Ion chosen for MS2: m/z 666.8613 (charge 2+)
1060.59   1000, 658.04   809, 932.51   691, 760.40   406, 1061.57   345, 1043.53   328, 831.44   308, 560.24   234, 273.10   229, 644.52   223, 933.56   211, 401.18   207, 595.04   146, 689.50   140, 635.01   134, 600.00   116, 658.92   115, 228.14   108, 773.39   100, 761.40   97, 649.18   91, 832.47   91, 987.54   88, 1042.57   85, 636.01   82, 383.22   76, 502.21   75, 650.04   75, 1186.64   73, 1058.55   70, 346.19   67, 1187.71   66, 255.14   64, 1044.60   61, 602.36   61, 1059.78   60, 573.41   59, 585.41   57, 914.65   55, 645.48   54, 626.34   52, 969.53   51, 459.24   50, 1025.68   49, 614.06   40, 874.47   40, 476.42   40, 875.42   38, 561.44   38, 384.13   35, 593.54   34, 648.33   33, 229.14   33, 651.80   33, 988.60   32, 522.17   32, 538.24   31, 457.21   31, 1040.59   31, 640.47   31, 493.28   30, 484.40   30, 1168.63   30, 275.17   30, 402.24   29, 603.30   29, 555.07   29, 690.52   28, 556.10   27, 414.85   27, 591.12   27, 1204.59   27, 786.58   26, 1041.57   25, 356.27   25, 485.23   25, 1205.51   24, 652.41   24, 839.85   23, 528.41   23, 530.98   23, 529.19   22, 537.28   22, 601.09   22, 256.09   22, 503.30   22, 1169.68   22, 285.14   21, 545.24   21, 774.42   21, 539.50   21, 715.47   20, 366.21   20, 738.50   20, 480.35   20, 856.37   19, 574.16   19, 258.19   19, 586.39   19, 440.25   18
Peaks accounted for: 255.14: b2-H2O; 258.19: y2-NH3; 273.10: b2; 275.17: y2; 346.19: y3; 383.22: b3-H2O; 401.18: b3; 402.24: b3 M+1; 459.24: y4; 502.21: b4; 503.30: b4 M+1; 545.24: a5; 560.24: y5; 561.44: y5 M+1; 573.41: b5; 595.04: y11^2+; 626.34: b6-H2O; 644.52: b6; 645.48: b6 M+1; 658.04: precursor-H2O^2+; 689.50: y6; 690.52: y6 M+1; 760.40: y7; 761.40: y7 M+1; 773.39: b7; 774.42: b7 M+1; 831.44: y8; 832.47: y8 M+1; 856.37: b8-H2O; 874.47: b8; 932.51: y9; 933.56: y9 M+1; 969.53: b9-H2O; 987.54: b9; 988.60: b9 M+1; 1040.59: b10-H2O; 1042.57: y10-H2O; 1043.53: y10-NH3; 1044.60: y10-NH3 M+1; 1058.55: b10; 1060.59: y10; 1061.57: y10 M+1; 1168.63: b11-H2O; 1186.64: b11; 1187.71: b11 M+1
Proposed sequence: [Carbamidomethyl]-SKQTAAETLAQK - very likely, 85%
Modifications: carbamidomethylation on the N-terminus
Chemical formula: C55H97N17O21
Precursor error: +2.7 ppm
Explained intensity: 76%
Backbone bonds with an ion: 11 of 11
Protein's organism: Staphylococcus aureus
Precursor neutral mass: 1331.708 Da
Order taken from the database: none

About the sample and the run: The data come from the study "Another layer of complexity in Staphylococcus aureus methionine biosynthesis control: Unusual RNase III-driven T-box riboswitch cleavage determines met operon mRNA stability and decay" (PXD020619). Species: Staphylococcus aureus subsp. aureus str. Newman. Recorded for this sample: strain: Newman; material: cells; medium: chemically defined medium without methionine; treatment: methionine addition after methionine deprivation; dose: 10 mM methionine; time: 60 min after methionine addition; method: Orbitrap Elite, label-free. Peptides were produced with trypsin as the protease. Ion dissociation was performed by CID. Low-resolution MS/MS; allow 0.5 m/z on fragment masses.